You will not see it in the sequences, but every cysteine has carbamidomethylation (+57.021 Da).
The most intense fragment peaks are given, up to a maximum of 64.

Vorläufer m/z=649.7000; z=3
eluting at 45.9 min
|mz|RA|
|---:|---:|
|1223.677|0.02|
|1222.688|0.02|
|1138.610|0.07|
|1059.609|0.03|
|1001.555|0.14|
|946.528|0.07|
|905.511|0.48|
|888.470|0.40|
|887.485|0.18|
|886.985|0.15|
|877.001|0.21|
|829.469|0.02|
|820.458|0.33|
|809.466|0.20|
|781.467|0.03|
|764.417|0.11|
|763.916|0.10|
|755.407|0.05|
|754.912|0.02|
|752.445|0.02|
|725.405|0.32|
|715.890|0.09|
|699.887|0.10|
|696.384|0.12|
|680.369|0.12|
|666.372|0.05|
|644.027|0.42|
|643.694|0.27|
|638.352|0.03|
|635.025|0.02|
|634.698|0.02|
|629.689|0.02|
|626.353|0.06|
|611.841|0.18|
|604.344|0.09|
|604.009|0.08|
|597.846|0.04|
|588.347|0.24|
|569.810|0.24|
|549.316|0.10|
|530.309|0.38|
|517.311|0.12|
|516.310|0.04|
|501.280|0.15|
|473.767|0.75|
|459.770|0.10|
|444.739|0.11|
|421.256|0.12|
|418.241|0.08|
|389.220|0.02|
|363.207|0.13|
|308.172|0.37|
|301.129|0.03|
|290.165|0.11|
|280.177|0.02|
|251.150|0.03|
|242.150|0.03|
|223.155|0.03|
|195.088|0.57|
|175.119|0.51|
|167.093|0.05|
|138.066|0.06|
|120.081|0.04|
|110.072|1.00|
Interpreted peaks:
110.072	imm(H)
120.081	imm(F)
167.093	a2
175.119	y1
195.088	b2
223.155	internal LH-CO
242.150	internal LQ
251.150	internal LH
280.177	a3
290.165	b3-H2O
301.129	internal YH
308.172	b3
363.207	y6++
389.220	internal LQF
418.241	y3
421.256	b4
444.739	y7++
473.767	b8++
501.280	y8++
517.311	y4
530.309	b9++
549.316	b5
569.810	y9++
588.347	y5
604.009	y15+++
604.344	y15+++ 13C
611.841	b10++
626.353	y10++
643.694	p-H2O+++
644.027	p-NH3+++
680.369	b11++
696.384	b6
699.887	y11++
715.890	b12++
725.405	y6
754.912	y12-H2O++
755.407	y12-NH3++
763.916	y12++
764.417	y12++ 13C
809.466	b7
820.458	y13++
829.469	b14++
877.001	y14++
886.985	b15++
887.485	b15++ 13C
888.470	y7
905.511	y15++
946.528	b8
1001.555	y8
1059.609	b9
1138.610	y9
Candidate sequences:
1. HGILQFLHIYHAVKDR (prob. 0.99)
Formula: C91H139N27O21; Mass error: +7.3 ppm; Intensity explained: 95%; Cleavages seen: 15 of 15; Organism: Homo sapiens; Measured neutral mass: 1946.078 Da; Residues whose order the peaks leave open: none

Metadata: Origin (species): Homo sapiens. Peptides were generated by digestion with trypsin. Method used for fragmentation: HCD.